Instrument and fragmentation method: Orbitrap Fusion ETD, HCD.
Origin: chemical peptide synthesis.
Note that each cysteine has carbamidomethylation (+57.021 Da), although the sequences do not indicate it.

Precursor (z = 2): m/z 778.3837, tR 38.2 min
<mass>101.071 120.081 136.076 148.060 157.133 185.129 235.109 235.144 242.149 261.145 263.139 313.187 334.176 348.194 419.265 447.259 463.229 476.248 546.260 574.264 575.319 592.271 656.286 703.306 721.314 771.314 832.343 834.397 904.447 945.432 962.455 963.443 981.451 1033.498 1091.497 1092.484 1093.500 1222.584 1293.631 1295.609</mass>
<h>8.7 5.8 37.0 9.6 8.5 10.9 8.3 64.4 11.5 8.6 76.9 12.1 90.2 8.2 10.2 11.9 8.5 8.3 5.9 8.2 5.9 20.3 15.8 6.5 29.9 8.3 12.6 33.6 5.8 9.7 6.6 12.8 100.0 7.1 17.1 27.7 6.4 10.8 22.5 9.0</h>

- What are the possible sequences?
  #1 VYALQPLDHEELE, probability 99%

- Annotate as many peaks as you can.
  {"y8": 981.451, "b3": 334.176, "b2": 263.139, "a2": 235.144, "immonium Y": 136.076, "internal-PLDHEE": 721.314, "y9-NH3": 1092.484, "y11": 1293.631, "internal-PLDHE": 592.271, "y9-H2O": 1091.497, "y5": 656.286, "y8-H2O": 963.443, "internal-ALQ": 313.187, "b4": 447.259, "internal-LQ": 242.149, "internal-AL": 185.129, "y10": 1222.584, "a4": 419.265, "y1": 148.060, "immonium Q": 101.071, "y2": 261.145, "internal-AL-CO": 157.133, "internal-PLDH": 463.229, "internal-YA": 235.109, "y6": 771.314, "internal-YALQ": 476.248, "internal-YAL": 348.194, "y9-NH3 13C": 1093.500, "b5": 575.319}

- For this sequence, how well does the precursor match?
  The error is -2.4 ppm relative to the theoretical m/z of 778.3856.

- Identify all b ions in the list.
  b2, b3, b4 and b5.